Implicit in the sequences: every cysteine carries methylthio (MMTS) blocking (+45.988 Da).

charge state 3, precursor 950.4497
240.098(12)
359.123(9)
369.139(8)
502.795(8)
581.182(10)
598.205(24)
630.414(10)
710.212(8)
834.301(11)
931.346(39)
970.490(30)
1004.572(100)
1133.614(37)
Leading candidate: EQENDEETAEKAENVEPNYGITVIK
Confidence in the match: 60%
Neutral mass: 2848.327 Da
Assignments:
240.098(12) [b2-H2O]
359.123(9) [internal END]
369.139(8) [b3-H2O]
502.795(8) [y9²⁺]
581.182(10) [?]
598.205(24) [b5-H2O]
630.414(10) [y6]
710.212(8) [?]
834.301(11) [?]
931.346(39) [?]
970.490(30) [?]
1004.572(100) [y9]
1133.614(37) [y10]

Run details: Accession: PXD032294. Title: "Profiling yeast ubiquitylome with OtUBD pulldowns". Sample source (organism): Saccharomyces cerevisiae. Recorded for this sample: material: whole cell lysate, affinity pulldown eluate; medium: YPD; time: mid-exponential phase. Enzyme: trypsin. Mass spectrometer used: Q Exactive.